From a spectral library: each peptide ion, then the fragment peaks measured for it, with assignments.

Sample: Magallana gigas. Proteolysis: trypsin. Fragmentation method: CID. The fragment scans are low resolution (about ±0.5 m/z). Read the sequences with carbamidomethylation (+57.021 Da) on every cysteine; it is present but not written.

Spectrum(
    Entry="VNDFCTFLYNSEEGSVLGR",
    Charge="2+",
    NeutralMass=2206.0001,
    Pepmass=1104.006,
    peaks=[(1977.66, 9, "y17-NH3 13C"), (1976.79, 12, "y17-NH3"), (1959.75, 6), (1863.74, 12), (1844.91, 8, "b16-H2O"), (1763.79, 6, "b15"), (1732.78, 12, "y15 13C"), (1731.70, 17, "y15"), (1619.74, 7, "b13"), (1572.82, 16, "y14 13C"), (1571.79, 21, "y14"), (1472.78, 10), (1471.82, 29, "y13 13C"), (1470.77, 28, "y13"), (1361.65, 9, "b11"), (1325.73, 10), (1324.63, 47, "y12 13C"), (1323.66, 64, "y12"), (1305.42, 7), (1274.52, 7, "b10"), (1257.53, 8, "b10-NH3"), (1212.64, 20), (1211.58, 61, "y11 13C"), (1210.55, 100, "y11"), (1194.56, 7, "y11-NH3 13C"), (1193.54, 9, "y11-NH3"), (1161.58, 15, "b9 13C"), (1160.51, 20, "b9"), (1143.53, 13, "b9-NH3"), (1142.55, 9, "b9-H2O"), (1087.21, 13), (1086.38, 28), (1082.12, 10), (1078.60, 6), (1064.12, 6), (1062.49, 6), (1052.52, 6), (1049.56, 28), (1048.50, 49, "y10 13C"), (1047.47, 84, "y10"), (1030.63, 16), (998.46, 16, "b8 13C"), (997.44, 28, "b8"), (980.44, 17, "b8-NH3"), (979.34, 10, "b8-H2O"), (962.51, 7), (953.51, 7), (940.11, 16, "y16²⁺"), (935.46, 7), (934.58, 17, "y9 13C"), (933.45, 37, "y9"), (885.38, 7, "b7 13C"), (884.43, 15, "b7"), (867.46, 9, "b7-NH3"), (866.19, 6), (849.13, 10), (847.51, 6, "y8 13C"), (846.38, 14, "y8"), (737.31, 6, "b6"), (717.49, 34, "y7"), (589.31, 6, "y6 13C"), (588.33, 23, "y6"), (444.43, 7, "y4"), (345.37, 7, "y3")]
)
Chance of being right: 0.99